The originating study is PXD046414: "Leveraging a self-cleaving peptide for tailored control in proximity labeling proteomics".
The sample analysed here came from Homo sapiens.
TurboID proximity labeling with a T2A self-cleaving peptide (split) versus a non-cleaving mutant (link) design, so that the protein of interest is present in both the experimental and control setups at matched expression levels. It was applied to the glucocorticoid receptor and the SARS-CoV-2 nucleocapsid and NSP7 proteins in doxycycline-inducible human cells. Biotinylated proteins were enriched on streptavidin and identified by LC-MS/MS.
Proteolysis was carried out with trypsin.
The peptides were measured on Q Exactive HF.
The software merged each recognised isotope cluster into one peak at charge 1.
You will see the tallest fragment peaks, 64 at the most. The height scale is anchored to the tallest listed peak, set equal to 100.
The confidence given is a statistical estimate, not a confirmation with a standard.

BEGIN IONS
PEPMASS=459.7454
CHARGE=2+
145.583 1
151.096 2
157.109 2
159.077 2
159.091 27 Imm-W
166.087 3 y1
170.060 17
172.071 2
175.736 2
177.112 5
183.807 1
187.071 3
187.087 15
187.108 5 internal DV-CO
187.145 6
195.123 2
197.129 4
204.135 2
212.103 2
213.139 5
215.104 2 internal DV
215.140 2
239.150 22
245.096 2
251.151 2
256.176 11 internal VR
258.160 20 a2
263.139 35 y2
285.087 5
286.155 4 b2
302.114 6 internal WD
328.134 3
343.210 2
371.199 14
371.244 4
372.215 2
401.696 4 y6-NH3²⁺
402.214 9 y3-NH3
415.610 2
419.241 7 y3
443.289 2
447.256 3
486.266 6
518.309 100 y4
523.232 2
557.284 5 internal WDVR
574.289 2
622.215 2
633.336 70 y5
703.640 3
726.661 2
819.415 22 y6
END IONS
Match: VWDVRPF 99%
Theoretical neutral mass: 917.4759 Da
Intensity explained: 68%
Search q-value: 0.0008
Source protein: U5 small nuclear ribonucleoprotein 40 kDa protein (SNRNP40, Q96DI7)
Location: 261-267
Protein's organism: Homo sapiens
Observed mass: 917.476 Da
Specificity: one end was not made by the enzyme
Order taken from the database: none